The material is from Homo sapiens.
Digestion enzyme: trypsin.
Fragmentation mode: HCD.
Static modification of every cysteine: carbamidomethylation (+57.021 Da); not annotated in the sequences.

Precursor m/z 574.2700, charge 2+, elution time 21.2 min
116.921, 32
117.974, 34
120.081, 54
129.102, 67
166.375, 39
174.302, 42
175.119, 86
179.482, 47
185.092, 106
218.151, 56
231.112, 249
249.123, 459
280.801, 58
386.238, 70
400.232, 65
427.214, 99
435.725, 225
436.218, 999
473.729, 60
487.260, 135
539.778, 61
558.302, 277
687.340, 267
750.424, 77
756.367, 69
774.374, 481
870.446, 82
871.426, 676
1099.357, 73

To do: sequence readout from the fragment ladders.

The 2+ precursor at m/z 574.2700 corresponds to a neutral mass of 1146.525 Da.

For the y series, read from the C-terminus and start from water plus a proton (19.018):
y1 175.119: +156.101 = R
y3 400.232: +225.113 = a gap (could be P + Q, in either order)
y4 487.260: +87.028 = S
y5 558.302: +71.042 = A
y6 687.340: +129.038 = tentatively E
y7 774.374: +87.034 = S
y8 871.426: +97.052 = P
Spacing between the final y ion and MH+: 276.11 = a gap (could be E + F, in either order)

Together the steps give <gap 276.11>PS<gap 129.038>AS<gap 225.113>R, with each open stretch written as its mass.

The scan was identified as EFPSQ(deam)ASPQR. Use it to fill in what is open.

- EF: calculated 276.111, observed 276.11
- Q(deam): calculated 129.043, observed 129.038
- PQ: calculated 225.111, observed 225.113
Total: 1146.531 Da calculated, 1146.525 Da from the precursor.

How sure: probable
Ions assigned: 120.081 (immonium F) | 175.119 (y1) | 185.092 (internal PS) | 249.123 (a2) | 400.232 (y3) | 427.214 (y8-H2O²⁺) | 436.218 (y8²⁺) | 487.260 (y4) | 558.302 (y5) | 687.340 (y6) | 756.367 (y7-H2O) | 774.374 (y7) | 871.426 (y8)